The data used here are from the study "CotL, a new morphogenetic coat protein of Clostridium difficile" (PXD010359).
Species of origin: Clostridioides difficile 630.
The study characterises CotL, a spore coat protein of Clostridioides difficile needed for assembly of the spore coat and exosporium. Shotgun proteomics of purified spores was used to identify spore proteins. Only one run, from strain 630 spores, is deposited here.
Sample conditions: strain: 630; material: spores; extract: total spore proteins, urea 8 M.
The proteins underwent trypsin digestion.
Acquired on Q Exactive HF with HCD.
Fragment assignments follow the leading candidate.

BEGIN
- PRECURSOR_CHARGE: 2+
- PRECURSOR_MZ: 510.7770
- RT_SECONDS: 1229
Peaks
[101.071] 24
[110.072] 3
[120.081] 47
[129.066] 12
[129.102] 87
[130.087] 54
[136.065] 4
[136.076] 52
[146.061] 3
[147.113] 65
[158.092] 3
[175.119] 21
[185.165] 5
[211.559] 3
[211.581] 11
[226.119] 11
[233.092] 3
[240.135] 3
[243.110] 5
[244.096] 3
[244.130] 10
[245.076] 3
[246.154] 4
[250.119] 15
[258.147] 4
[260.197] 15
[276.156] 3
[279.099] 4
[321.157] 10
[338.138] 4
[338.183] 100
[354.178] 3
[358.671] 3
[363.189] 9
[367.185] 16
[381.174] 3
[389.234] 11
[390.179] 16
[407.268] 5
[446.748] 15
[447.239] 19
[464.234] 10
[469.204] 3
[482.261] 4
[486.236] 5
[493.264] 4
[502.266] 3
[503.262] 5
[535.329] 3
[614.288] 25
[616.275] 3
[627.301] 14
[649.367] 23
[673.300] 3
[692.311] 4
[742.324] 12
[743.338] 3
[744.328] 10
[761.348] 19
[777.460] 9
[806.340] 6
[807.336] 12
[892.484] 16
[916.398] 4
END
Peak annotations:
a2 101.071
imm F 120.081
b2 129.066
y1-H2O 129.102
y1-NH3 130.087
y1 147.113
int(NQ) 243.110
b3 244.096
int(DK) 244.130
y2 260.197
b4-H2O 354.178
y6²⁺ 389.234
int(NQF) 390.179
y3 407.268
y7²⁺ 446.748
b5-NH3 469.204
y8²⁺ 482.261
b5 486.236
prec-NH3²⁺ 502.266
int(NQFI) 503.262
y4 535.329
b6 614.288
y5 649.367
b7-H2O 743.338
b7-NH3 744.328
b7 761.348
y6 777.460
y7 892.484
Top candidate: GADKNQFIK, 0.99
Chemical formula: C45H73N13O14 | Mass error: -0.5 ppm | Share of listed intensity explained: 56% | Bond coverage: 8 of 8 | Protein match: Pyruvate:ferredoxin oxidoreductase (pfo, Q183B6) | Taxon: Clostridioides difficile | Termini: one end was not made by the enzyme | Residues the ladder does not order: none